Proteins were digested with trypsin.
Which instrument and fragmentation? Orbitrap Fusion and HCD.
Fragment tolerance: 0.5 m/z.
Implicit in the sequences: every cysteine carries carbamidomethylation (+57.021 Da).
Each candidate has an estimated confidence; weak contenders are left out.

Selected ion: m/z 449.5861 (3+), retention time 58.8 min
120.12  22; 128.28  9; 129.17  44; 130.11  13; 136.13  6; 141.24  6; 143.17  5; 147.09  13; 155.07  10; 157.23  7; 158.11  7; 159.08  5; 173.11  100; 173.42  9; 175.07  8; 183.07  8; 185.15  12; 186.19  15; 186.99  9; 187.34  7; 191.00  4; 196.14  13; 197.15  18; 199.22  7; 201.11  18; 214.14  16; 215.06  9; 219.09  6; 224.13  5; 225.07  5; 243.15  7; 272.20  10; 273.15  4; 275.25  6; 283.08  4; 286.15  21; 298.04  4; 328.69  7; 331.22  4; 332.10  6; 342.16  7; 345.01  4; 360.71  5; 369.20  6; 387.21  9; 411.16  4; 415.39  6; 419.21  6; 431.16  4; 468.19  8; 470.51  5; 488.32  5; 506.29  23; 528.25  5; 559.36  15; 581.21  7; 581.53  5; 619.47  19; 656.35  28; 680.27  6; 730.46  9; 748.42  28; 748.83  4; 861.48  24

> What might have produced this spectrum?
TVADVIEISSGKK (99%)

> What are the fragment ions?
| m/z | ion |
|---|---|
| 129.17 | y1-18 |
| 147.09 | y1 |
| 173.11 | a2 |
| 183.07 | b2-18 |
| 201.11 | b2 |
| 272.20 | b3 |
| 275.25 | y2 |
| 369.20 | b4-18 |
| 387.21 | b4 |
| 419.21 | y4 |
| 431.16 | y8^2 |
| 468.19 | b5-18 |
| 488.32 | y5-18 |
| 506.29 | y5 |
| 619.47 | y6 |
| 748.42 | y7 |
| 861.48 | y8 |

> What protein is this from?
Plasma membrane ATPase (AB1Y20_014485, A0AB34IDV0), residues 408 to 420.